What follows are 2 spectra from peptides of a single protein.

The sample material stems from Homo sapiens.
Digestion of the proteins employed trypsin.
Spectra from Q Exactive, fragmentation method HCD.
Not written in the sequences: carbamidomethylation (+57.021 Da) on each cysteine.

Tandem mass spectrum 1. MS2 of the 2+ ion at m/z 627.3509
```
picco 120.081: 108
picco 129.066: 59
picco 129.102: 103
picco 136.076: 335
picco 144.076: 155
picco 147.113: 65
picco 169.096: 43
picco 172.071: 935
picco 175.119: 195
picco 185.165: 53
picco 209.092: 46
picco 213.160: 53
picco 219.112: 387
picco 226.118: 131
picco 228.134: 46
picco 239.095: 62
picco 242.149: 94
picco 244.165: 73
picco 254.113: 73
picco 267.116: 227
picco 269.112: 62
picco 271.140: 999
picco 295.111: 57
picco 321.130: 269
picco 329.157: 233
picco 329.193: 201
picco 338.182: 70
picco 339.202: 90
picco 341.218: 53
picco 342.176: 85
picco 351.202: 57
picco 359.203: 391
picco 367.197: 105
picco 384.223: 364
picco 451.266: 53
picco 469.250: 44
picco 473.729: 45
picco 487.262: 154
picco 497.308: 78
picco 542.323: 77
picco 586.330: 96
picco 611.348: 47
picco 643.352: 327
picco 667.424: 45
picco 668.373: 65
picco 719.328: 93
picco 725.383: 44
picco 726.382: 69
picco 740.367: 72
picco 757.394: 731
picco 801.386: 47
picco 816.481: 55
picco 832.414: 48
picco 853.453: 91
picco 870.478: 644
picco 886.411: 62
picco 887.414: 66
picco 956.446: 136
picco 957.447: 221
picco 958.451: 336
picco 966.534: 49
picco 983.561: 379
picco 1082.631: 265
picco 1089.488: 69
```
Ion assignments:
175.119  y1 +R
359.203  y3 +PS
487.262  y4 +Q
586.330  y5 +V
643.352  y6 +G
757.394  y7 +N
870.478  y8 +L
983.561  y9 +L
1082.631  y10 +V
172.071  b1 +[Carbamyl]-Q
271.140  b2 +V
384.223  b3 +L
497.308  b4 +L
611.348  b5 +N
668.373  b6 +G
342.176  y3-NH3
469.250  y4-H2O
740.367  y7-NH3
853.453  y8-NH3
966.534  y9-NH3
254.113  b2-NH3
367.197  b3-NH3
144.076  a1
185.165  internal VL-CO
213.160  internal VL
226.118  internal QP
228.134  internal LN
341.218  internal LLN
ID: [Carbamyl]-QVLLNGVQPSR, 90%

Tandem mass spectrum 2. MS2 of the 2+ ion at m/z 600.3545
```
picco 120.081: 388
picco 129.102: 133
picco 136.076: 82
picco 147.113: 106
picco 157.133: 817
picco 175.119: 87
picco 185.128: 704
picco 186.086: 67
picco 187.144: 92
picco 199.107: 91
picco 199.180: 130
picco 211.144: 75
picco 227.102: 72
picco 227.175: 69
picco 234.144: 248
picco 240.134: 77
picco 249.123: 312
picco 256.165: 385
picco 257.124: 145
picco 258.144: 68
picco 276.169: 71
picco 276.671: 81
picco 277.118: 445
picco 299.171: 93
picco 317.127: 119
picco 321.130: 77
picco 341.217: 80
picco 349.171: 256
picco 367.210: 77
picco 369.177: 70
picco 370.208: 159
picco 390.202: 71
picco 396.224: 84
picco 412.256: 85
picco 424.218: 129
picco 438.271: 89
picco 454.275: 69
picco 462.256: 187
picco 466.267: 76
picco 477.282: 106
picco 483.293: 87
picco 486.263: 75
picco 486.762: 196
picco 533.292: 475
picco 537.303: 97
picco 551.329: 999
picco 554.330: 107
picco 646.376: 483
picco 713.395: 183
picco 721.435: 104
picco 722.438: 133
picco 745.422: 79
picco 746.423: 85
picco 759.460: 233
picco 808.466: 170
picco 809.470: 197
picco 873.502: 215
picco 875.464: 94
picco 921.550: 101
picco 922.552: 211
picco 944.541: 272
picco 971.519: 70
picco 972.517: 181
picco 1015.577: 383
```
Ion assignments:
147.113  y1 +K
234.144  y2 +S
349.171  y3 +D
462.256  y4 +I
533.292  y5 +A
646.376  y6 +I
759.460  y7 +L
873.502  y8 +N
944.541  y9 +A
1015.577  y10 +A
185.128  b2 +AL
256.165  b3 +A
554.330  b6 +ANL
129.102  y1-H2O
424.218  b5-NH3
537.303  b6-NH3
157.133  a2
186.086  internal AN
199.180  internal LI-CO
227.175  internal LI
257.124  internal AAN
299.171  internal ANL
341.217  internal NLI
370.208  internal LAAN
412.256  internal ANLI
ID: ALAANLIAIDSK, 99%

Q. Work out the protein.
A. Complement C3 (C3, Q2UVX4, Bos taurus).